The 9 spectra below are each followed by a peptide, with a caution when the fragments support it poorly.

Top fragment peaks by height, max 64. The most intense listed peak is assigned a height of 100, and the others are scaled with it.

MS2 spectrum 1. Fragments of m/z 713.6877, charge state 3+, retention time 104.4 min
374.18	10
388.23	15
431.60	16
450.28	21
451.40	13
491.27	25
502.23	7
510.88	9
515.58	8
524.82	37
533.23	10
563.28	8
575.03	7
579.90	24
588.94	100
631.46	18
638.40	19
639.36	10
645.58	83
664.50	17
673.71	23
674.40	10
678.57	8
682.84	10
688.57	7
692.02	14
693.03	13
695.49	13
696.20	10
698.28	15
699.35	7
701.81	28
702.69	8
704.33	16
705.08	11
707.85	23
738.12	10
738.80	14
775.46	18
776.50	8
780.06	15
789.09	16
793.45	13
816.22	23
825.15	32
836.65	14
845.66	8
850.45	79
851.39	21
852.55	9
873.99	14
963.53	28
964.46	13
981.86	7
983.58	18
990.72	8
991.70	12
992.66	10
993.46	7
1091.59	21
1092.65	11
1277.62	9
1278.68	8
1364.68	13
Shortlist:
1. (+304.21)-GEFHSGEQLGETLGMSR (99%)
Assignments:
mz,ion
588.94,b8²⁺
645.58,b9²⁺
850.45,y8
524.82,b7²⁺
825.15,y15²⁺
963.53,y9
491.27,b2
579.90,b8-H2O²⁺
707.85,p-H2O³⁺
851.39,y8+i
450.28,y4
1091.59,y10
638.40,b3
775.46,b4
664.50,y6
789.09,b12²⁺
388.23,b4²⁺
780.06,b12-H2O²⁺
836.65,b13-H2O²⁺
873.99,b14²⁺
964.46,y9+i
1364.68,y13
793.45,y7
1092.65,y10+i
682.84,y13²⁺
1277.62,y12
1278.68,y12+i
776.50,b4+i
563.28,y5
845.66,b13²⁺

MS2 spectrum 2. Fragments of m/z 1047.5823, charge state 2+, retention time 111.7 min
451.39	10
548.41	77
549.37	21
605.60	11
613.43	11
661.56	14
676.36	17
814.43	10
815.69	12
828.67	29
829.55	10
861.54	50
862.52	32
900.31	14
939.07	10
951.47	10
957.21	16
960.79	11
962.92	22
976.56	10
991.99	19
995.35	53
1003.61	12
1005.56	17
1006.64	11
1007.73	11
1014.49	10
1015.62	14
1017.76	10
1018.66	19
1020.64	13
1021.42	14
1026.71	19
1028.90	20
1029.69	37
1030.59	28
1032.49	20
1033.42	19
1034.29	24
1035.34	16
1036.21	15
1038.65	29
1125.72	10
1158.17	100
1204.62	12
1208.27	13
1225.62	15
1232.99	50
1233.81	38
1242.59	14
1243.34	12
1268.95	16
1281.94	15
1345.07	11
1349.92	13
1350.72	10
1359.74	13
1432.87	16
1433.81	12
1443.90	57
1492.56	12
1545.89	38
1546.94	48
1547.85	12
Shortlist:
1. (+304.21)-ELN(+0.98)AEPSQMQIPK(+304.21) (40%)
2. (+304.21)-ELNAEPSQMQIPK(+304.21) isolated at M+1 (25%)
3. (+304.21)-ELNAEPSQMQ(+0.98)IPK(+304.21) (20%)
Assignments (best match):
mz,ion
548.41,y2
1232.99,y8
1546.94,b11
1233.81,y8+i
1029.69,b7-NH3
1038.65,p-H2O²⁺
1030.59,b7-NH3+i
549.37,y2+i
1432.87,y10
661.56,y3
451.39,y1

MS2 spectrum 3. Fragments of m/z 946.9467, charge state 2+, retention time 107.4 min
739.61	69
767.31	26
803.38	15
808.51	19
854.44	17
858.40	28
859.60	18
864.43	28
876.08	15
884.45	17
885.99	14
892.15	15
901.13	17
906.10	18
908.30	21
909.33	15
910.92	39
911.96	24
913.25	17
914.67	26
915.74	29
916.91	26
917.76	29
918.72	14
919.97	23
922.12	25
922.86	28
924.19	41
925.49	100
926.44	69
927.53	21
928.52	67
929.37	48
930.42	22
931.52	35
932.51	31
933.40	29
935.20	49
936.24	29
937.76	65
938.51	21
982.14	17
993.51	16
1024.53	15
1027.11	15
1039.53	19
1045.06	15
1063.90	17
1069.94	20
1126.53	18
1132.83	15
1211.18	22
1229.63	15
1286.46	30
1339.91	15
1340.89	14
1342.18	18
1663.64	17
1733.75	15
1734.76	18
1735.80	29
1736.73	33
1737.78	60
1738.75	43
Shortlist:
1. (+304.21)-GGGSGFSGGGFGGGGFGGGR (70%)
Assignments:
mz,ion
925.49,y11
926.44,y11+i
937.76,p-H2O²⁺
1286.46,b13
767.31,b6
908.30,y11-NH3
1039.53,y13
1126.53,y14
854.44,b7
909.33,y11-NH3+i
1229.63,b12

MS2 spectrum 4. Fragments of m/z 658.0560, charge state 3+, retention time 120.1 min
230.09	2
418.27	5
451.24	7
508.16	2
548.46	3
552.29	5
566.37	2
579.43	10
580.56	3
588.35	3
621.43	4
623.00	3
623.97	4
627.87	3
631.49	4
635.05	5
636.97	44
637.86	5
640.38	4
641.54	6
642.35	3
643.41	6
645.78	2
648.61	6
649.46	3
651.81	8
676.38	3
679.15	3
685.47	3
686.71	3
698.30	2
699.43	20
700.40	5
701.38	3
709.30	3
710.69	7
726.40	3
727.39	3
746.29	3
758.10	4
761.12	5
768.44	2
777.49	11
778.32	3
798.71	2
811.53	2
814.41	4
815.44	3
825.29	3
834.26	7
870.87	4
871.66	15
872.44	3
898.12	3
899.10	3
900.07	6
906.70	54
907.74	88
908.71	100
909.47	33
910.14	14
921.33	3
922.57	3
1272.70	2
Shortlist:
1. (+304.21)-LC(+57.02)FK(+304.21)DFTK(+304.21) isolated at M+1 (99%)
Assignments:
mz,ion
636.97,b5²⁺
699.43,y3
777.49,y7²⁺
579.43,b4²⁺
451.24,y1
761.12,b7²⁺
700.40,y3+i
552.29,y2
418.27,b1
814.41,y4
623.97,y5²⁺
815.44,y4+i
1272.70,b5

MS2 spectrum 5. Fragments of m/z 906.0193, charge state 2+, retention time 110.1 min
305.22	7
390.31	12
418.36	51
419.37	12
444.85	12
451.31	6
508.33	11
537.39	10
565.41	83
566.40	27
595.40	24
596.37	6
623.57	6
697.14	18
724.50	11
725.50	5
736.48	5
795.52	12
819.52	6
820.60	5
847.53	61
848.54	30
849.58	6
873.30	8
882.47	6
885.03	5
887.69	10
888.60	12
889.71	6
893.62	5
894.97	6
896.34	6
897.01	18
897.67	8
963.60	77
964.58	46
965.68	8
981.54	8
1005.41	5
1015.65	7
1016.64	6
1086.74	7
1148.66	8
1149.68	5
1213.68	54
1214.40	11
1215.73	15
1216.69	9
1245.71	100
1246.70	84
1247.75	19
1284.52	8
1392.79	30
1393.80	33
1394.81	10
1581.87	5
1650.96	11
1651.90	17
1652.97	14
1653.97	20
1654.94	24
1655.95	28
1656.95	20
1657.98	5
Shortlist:
1. (+304.21)-LFPGQPAAESGK(+304.21) isolated at M+1 (99%)
Assignments:
mz,ion
1245.71,y10
1246.70,y10+i
565.41,b2
963.60,y7
847.53,b5
418.36,b1
964.58,y7+i
1393.80,y11+i
1392.79,y11
566.40,b2+i
595.40,y3
697.14,y11²⁺
1215.73,b9
390.31,a1
795.52,y5
419.37,b1+i
508.33,y2
724.50,y4
537.39,a2
1216.69,b9+i
1148.66,y9
1015.65,b7
1086.74,b8
623.57,y10²⁺
451.31,y1
819.52,a5
596.37,y3+i
1149.68,y9+i
725.50,y4+i

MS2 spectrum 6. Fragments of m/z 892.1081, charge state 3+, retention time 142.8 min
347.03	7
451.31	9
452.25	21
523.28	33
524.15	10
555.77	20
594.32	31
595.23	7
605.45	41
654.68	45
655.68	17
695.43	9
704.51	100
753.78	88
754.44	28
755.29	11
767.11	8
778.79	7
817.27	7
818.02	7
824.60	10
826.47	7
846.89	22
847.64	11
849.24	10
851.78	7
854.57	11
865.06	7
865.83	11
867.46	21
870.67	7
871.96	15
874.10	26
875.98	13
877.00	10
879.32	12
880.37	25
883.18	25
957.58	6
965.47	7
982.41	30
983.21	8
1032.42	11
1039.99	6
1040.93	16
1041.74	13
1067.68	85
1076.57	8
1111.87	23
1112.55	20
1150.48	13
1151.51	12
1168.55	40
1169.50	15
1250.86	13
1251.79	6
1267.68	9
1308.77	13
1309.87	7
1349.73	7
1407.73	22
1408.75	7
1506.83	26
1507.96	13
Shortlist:
1. (+304.21)-SFESPEEVVVVWDN(+0.98)GTAANYR (98%)
Assignments:
mz,ion
704.51,b10²⁺
753.78,b11²⁺
1067.68,b17-H2O²⁺
605.45,b8²⁺
1168.55,y10
523.28,y4
594.32,y5
982.41,y9
1506.83,b11
1407.73,b10
846.89,b12²⁺
867.46,y8
452.25,y3
555.77,b7²⁺
1040.93,b16²⁺
1169.50,y10+i
1150.48,y10-H2O
1250.86,b20²⁺
1308.77,b9
1507.96,b11+i
1151.51,y10-H2O+i
847.64,y15²⁺
524.15,y4+i
695.43,y6
1267.68,y11
1076.57,b17²⁺
983.21,y9+i
1408.75,b10+i
1349.73,y12-NH3
965.47,y9-NH3
1309.87,b9+i
595.23,y5+i

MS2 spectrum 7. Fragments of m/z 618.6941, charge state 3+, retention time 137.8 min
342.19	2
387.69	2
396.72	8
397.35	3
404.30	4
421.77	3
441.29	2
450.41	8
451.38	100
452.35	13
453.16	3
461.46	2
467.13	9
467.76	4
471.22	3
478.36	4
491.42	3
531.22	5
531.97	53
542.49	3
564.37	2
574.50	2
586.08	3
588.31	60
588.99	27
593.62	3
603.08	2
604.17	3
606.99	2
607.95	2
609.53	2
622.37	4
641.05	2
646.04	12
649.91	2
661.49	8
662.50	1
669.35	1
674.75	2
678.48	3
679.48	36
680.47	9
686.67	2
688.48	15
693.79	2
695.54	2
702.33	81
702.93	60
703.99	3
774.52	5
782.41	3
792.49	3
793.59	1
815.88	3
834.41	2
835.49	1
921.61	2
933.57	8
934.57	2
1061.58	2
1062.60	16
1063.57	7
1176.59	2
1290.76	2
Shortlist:
1. (+304.21)-VSMPDVELN(+0.98)LK(+304.21) (98%)
Assignments:
mz,ion
451.38,y1
702.33,b10²⁺
588.31,b8²⁺
531.97,b7²⁺
679.48,y3
1062.60,b7
452.35,y1+i
646.04,b9²⁺
467.13,b6²⁺
680.47,y3+i
396.72,y4²⁺
661.49,y3-H2O
933.57,b6
1063.57,b7+i
774.52,y4-H2O
404.30,b1
622.37,b3
491.42,b2
792.49,y4
934.57,b6+i
564.37,y2
921.61,y5
793.59,y4+i
662.50,y3-H2O+i

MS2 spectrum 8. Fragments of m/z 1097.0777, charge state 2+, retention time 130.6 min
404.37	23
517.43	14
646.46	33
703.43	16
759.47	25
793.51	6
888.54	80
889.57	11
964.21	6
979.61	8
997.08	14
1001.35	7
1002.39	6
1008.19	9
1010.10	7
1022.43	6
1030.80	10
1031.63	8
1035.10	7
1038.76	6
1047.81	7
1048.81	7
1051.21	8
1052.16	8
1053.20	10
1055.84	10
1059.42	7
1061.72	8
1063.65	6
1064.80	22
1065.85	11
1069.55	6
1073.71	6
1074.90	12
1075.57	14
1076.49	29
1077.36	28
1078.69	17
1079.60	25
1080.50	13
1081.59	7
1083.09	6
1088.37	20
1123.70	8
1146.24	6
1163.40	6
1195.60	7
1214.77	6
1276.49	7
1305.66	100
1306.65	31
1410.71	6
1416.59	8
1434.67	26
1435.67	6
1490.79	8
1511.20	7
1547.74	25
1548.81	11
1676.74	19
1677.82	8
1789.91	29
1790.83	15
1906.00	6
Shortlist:
1. (+304.21)-VLELEPNN(+0.98)FEATNELR (50%)
2. (+304.21)-VLELEPN(+0.98)NFEATNELR (45%)
Assignments (best match):
mz,ion
1305.66,y11
888.54,b5
646.46,b3
1306.65,y11+i
1789.91,y15
1076.49,y9-H2O
1434.67,y12
1547.74,y13
759.47,b4
404.37,b1
1088.37,p-H2O²⁺
1676.74,y14
703.43,y6
1790.83,y15+i
517.43,b2
889.57,b5+i
1548.81,y13+i
1490.79,b10
1416.59,y12-H2O
1677.82,y14+i
979.61,y8
1435.67,y12+i
1214.77,b8
1906.00,b14

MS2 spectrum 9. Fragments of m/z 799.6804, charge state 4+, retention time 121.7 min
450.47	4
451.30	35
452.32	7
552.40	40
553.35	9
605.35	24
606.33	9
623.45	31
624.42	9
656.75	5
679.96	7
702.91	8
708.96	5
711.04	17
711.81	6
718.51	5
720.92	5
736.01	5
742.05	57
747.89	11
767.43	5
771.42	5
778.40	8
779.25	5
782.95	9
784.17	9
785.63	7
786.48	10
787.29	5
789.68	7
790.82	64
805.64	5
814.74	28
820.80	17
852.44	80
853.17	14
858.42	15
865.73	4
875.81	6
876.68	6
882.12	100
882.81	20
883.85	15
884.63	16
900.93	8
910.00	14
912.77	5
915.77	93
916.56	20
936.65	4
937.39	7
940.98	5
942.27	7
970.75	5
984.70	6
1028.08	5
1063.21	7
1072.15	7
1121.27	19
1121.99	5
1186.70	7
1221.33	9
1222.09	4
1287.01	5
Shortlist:
1. (+304.21)-K(+304.21)QQGEQIC(+57.02)WGGSSSVMSLATK(+304.21) isolated at M+1 (98%)
Assignments:
mz,ion
790.82,b8²⁺
552.40,y2
451.30,y1
623.45,y3
1121.27,b15²⁺
711.04,b7²⁺
553.35,y2+i
1221.33,b17-H2O²⁺ or y20-NH3²⁺
624.42,y3+i
1186.70,b16²⁺
452.32,y1+i
984.70,b12²⁺
940.98,b11²⁺
912.77,b10²⁺
1028.08,b13²⁺
718.51,y4-H2O
865.73,b2

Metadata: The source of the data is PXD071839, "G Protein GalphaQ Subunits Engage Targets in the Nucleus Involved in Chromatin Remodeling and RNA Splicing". The sample under study is from Homo sapiens. The sample: strain: HEK293A; material: cells; extract: streptavidin pulldown of biotinylated proteins; multiplexed conditions: Galphaq(Q209L)-TurboID, Galphaq(wild type)-TurboID, TurboID-CaaX control. Peptides were produced with trypsin as the protease. MS/MS on Orbitrap Fusion, fragmentation by CID. Fragment tolerance: 0.5 m/z.